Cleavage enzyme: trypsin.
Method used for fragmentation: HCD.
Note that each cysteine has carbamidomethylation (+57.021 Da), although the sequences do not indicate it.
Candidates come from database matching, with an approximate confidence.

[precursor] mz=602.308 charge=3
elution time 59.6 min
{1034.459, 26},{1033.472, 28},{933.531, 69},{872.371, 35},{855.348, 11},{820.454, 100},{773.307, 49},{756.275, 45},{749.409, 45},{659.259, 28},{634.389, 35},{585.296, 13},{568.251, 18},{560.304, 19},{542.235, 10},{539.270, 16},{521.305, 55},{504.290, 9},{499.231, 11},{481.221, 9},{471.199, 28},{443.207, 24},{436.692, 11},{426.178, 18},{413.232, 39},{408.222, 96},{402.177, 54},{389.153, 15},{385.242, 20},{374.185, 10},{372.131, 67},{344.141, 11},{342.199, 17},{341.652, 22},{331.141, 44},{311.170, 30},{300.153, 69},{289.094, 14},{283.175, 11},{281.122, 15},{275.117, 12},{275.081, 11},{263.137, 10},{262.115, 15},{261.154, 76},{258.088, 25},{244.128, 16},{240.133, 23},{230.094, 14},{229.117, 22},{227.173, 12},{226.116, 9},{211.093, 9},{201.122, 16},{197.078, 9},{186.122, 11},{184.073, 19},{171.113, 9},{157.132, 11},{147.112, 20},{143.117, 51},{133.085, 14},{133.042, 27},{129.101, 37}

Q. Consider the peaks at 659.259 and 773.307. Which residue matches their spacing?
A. Peak-to-peak difference 114.048; matches asparagine (N), residue mass 114.043.

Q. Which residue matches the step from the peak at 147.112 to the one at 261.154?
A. gap=114.042; residue=asparagine (N); residue mass=114.043

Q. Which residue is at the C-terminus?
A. That is lysine (K).

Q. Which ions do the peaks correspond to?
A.
- y1, 147.112
- y2, 261.154
- y3, 408.222
- y4, 521.305
- y5, 634.389
- y6, 749.409
- y7, 820.454
- y8, 933.531
- b2, 171.113
- b3, 331.141
- b4, 402.177
- b5, 499.231
- b6, 659.259
- b7, 773.307
- b8, 872.371
- y1-H2O, 129.101
- y2-NH3, 244.128
- b5-H2O, 481.221
- b7-NH3, 756.275
- b8-NH3, 855.348
- a2, 143.117
- a4, 374.185
- internal DI-CO, 201.122
- internal IL, 227.173
- internal DI, 229.117
- internal PC-CO, 230.094
- internal PC, 258.088
- internal FN, 262.115
- internal CN, 275.081
- internal GCA, 289.094
- internal IAD, 300.153
- internal DIL, 342.199
- internal PCN, 372.131
- internal PCNV, 471.199
- imm C(cam), 133.042

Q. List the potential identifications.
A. {"IGCAPCNVIADILFNK": 0.99}